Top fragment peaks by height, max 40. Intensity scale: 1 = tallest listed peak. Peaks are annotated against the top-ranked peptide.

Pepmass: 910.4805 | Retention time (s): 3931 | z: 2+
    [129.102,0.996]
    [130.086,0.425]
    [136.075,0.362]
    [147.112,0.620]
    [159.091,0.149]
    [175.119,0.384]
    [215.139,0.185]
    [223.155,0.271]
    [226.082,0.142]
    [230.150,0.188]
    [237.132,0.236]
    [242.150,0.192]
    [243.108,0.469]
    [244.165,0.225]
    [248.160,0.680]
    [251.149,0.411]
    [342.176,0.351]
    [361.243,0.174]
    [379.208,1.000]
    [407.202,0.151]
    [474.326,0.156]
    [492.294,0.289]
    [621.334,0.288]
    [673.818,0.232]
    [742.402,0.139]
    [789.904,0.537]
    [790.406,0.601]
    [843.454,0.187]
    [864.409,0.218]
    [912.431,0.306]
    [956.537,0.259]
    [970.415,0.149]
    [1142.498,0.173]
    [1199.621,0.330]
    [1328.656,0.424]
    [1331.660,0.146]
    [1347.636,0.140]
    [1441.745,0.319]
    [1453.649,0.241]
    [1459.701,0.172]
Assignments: {"379.21": "b3", "129.10": "y1-H2O", "248.16": "y2", "147.11": "y1", "790.41": "y13²⁺+i", "789.90": "y13²⁺", "130.09": "y1-NH3", "1328.66": "y11", "251.15": "internal HL", "1199.62": "y10", "1441.75": "y12", "492.29": "b4", "621.33": "b5", "223.16": "internal HL-CO", "956.54": "y8", "673.82": "b11²⁺", "864.41": "b7", "242.15": "b2", "230.15": "y2-H2O", "843.45": "y7", "215.14": "internal LT", "361.24": "y3", "1459.70": "b12", "474.33": "y4", "742.40": "y6"}
Potential peptides:
  LQHLENELTH[+15.9949]DIITK (prob. 75%)
Precursor neutral mass: 1818.946 Da

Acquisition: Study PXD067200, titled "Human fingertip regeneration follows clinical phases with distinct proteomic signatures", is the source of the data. The analysed material came from Homo sapiens. Sample details: material: wound fluid; clinical group: fingertip amputation wound; treatment: silicone finger cap. Digestion protease: trypsin. Run on Q Exactive HF.